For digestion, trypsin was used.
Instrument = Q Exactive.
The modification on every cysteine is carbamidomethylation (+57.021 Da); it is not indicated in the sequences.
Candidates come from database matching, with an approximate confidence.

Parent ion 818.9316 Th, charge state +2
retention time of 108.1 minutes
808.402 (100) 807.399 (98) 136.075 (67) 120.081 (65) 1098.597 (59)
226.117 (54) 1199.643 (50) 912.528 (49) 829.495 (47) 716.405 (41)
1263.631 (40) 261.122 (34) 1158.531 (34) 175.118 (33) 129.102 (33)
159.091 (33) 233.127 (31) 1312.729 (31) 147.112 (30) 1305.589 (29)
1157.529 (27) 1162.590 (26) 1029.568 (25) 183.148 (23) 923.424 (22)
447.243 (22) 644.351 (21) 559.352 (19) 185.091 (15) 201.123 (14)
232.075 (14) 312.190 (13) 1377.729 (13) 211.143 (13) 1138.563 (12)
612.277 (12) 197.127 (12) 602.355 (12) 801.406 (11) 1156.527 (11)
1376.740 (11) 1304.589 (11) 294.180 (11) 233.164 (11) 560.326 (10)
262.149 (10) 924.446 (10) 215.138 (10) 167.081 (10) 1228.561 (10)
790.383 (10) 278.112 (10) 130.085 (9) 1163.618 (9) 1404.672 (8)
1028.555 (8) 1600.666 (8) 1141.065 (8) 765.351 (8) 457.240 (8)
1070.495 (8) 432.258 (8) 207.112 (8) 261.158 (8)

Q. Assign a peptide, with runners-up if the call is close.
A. YPLTWM(ox)INGIAVSR
Match confidence: almost certain

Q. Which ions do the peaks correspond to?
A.
136.075 imm Y
159.091 imm W
175.118 y1
233.127 a2
261.122 b2
262.149 y2
294.180 PLT-H2O internal
312.190 PLT internal
432.258 y4
457.240 b4-H2O
602.355 y6
716.405 y7
829.495 y8
912.528 y9-CH4SO
1098.597 y10-CH4SO
1162.590 y10
1199.643 y11-CH4SO
1263.631 y11
1312.729 y12-CH4SO
1376.740 y12

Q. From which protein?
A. CD109 (MEDL_2887, A0A8S3PUP2), residues 748 to 761.

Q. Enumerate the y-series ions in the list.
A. y1, y2, y4, y6, y7, y8, y10, y11 and y12.

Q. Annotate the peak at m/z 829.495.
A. That's y8 at m/z 829.495, in other words the last 8 residues (INGIAVSR), charge 1+.